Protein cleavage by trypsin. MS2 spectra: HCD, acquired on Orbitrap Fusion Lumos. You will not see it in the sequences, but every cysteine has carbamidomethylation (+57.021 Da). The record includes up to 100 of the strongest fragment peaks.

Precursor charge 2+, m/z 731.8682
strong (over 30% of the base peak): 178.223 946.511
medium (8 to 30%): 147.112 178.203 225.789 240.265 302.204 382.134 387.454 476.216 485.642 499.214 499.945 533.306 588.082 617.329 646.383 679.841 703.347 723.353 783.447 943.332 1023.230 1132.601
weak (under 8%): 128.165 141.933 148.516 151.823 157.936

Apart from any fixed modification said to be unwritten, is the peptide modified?
Yes, the peptide has a diglycine remnant of ubiquitin on K11.

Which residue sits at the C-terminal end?
Lysine [K].

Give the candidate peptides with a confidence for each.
{"DNTSVYHISGK[+114.0429]K": "95%"}

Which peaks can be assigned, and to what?
147.112 y1 | 533.306 y4 | 646.383 y5 | 783.447 y6 | 946.511 y7 | 1132.601 y9 | 617.329 y10++ | 499.214 b5-H2O | 723.353 prec-NH3++

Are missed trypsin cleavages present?
There are none.

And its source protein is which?
Structural maintenance of chromosomes protein 4 (SMC4, Q9NTJ3), residues 192 to 203.

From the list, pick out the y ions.
y1, y4, y5, y6, y7, y9 and y10.